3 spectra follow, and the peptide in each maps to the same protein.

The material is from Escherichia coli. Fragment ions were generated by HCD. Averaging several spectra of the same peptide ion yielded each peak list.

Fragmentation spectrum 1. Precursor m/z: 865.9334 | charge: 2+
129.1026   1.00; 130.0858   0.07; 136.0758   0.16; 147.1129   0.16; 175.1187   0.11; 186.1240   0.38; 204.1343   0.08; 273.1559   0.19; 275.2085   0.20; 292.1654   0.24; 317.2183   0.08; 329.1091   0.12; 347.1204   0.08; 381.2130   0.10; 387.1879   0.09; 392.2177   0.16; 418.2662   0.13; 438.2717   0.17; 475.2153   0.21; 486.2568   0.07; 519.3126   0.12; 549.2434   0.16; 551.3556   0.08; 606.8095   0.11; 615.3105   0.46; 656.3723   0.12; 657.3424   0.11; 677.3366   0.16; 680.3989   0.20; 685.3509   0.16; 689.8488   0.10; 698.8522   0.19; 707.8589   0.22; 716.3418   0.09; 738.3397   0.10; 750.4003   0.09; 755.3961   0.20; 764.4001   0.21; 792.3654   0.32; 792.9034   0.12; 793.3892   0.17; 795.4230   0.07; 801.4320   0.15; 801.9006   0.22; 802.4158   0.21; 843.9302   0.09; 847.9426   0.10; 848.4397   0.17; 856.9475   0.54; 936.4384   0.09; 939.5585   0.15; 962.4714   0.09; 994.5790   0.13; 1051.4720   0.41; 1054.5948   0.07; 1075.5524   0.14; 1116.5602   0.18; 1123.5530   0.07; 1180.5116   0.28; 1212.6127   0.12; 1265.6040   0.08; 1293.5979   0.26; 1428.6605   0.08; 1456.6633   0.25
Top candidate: TLREN(+0.98)GTYN(+0.98)EIYKK - almost certain
Peak assignments: 147.1129 -> y1 | 275.2085 -> y2 | 438.2717 -> y3 | 551.3556 -> y4 | 680.3989 -> y5 | 795.4230 -> y6 | 1116.5602 -> y9 | 615.3105 -> b5 | 936.4384 -> b8 | 1051.4720 -> b9 | 1180.5116 -> b10 | 1293.5979 -> b11 | 1456.6633 -> b12 | 129.1026 -> y1-H2O | 130.0858 -> y1-NH3 | 1265.6040 -> a11 | 1428.6605 -> a12 | 136.0758 -> imm Y

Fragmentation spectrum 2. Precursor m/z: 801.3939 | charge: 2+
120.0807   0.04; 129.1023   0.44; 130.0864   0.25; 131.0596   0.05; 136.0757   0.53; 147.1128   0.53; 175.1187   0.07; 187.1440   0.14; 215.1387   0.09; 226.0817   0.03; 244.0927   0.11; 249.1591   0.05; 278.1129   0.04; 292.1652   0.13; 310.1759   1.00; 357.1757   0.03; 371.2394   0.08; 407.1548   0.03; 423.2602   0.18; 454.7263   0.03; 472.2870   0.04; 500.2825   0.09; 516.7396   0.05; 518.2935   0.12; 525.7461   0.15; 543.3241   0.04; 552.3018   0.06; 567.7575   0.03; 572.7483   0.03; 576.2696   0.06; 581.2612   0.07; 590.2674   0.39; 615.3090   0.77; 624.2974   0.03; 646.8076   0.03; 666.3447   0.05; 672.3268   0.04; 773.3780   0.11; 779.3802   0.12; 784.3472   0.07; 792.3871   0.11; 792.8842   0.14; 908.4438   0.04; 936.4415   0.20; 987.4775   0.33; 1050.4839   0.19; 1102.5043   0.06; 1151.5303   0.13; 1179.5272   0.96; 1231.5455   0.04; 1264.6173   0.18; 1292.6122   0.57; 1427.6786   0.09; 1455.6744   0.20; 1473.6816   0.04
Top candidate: TLREN(+0.98)GTYNEIYK - almost certain
Peak assignments: 147.1128 -> y1 | 310.1759 -> y2 | 423.2602 -> y3 | 552.3018 -> y4 | 666.3447 -> y5 | 987.4775 -> y8 | 1102.5043 -> y9 | 1231.5455 -> y10 | 215.1387 -> b2 | 371.2394 -> b3 | 500.2825 -> b4 | 615.3090 -> b5 | 672.3268 -> b6 | 773.3780 -> b7 | 936.4415 -> b8 | 1050.4839 -> b9 | 525.7461 -> b9++ | 1179.5272 -> b10 | 590.2674 -> b10++ | 1292.6122 -> b11 | 646.8076 -> b11++ | 1455.6744 -> b12 | 129.1023 -> y1-H2O | 130.0864 -> y1-NH3 | 292.1652 -> y2-H2O | 516.7396 -> b9-H2O++ | 581.2612 -> b10-H2O++ | 187.1440 -> a2 | 472.2870 -> a4 | 908.4438 -> a8 | 1151.5303 -> a10 | 1264.6173 -> a11 | 1427.6786 -> a12 | 792.3871 -> p-H2O++ | 792.8842 -> p-NH3++ | 226.0817 -> internal NE-H2O | 244.0927 -> internal NE | 278.1129 -> internal YN | 357.1757 -> internal NEI | 407.1548 -> internal YNE | 136.0757 -> imm Y

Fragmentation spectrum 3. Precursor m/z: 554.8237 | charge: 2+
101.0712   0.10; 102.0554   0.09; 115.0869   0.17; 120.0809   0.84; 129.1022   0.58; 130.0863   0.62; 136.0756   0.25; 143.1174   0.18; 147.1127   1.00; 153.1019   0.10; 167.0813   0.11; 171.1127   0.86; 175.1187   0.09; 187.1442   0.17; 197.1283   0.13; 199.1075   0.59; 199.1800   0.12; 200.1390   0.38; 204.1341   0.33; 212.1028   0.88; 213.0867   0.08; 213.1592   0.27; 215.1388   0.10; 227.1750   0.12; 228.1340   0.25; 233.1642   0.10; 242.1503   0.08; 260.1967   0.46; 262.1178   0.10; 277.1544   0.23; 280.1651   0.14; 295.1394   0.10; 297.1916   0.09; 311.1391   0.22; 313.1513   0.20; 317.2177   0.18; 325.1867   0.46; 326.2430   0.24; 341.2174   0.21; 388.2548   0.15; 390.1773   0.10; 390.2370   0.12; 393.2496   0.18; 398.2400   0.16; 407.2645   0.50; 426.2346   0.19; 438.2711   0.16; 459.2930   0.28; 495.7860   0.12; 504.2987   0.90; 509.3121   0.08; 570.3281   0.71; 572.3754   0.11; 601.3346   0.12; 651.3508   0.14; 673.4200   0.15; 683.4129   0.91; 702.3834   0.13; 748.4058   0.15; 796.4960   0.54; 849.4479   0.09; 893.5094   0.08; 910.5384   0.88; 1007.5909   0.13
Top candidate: TPNILYFIK - almost certain
Peak assignments: 147.1127 -> y1 | 260.1967 -> y2 | 407.2645 -> y3 | 570.3281 -> y4 | 683.4129 -> y5 | 796.4960 -> y6 | 910.5384 -> y7 | 1007.5909 -> y8 | 504.2987 -> y8++ | 199.1075 -> b2 | 313.1513 -> b3 | 426.2346 -> b4 | 702.3834 -> b6 | 849.4479 -> b7 | 129.1022 -> y1-H2O | 130.0863 -> y1-NH3 | 390.2370 -> y3-NH3 | 277.1544 -> y4-NH3++ | 893.5094 -> y7-NH3 | 495.7860 -> y8-NH3++ | 295.1394 -> b3-H2O | 171.1127 -> a2 | 398.2400 -> a4 | 199.1800 -> internal IL-CO | 200.1390 -> internal NI-CO | 212.1028 -> internal PN | 227.1750 -> internal IL | 228.1340 -> internal NI | 311.1391 -> internal YF | 325.1867 -> internal PNI | 341.2174 -> internal NIL | 438.2711 -> internal PNIL | 601.3346 -> internal PNILY | 748.4058 -> internal PNILYF | 120.0809 -> imm F | 136.0756 -> imm Y

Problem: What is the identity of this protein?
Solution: Glutamine-binding periplasmic protein (glnH, P0AEQ3).

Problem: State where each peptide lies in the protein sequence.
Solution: TPNILYFIK (180-188), TLRENGTYNEIYK (228-240), TLRENGTYNEIYKK (228-241).

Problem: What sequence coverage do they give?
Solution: The protein has 248 residues and they cover 23 of them (9%).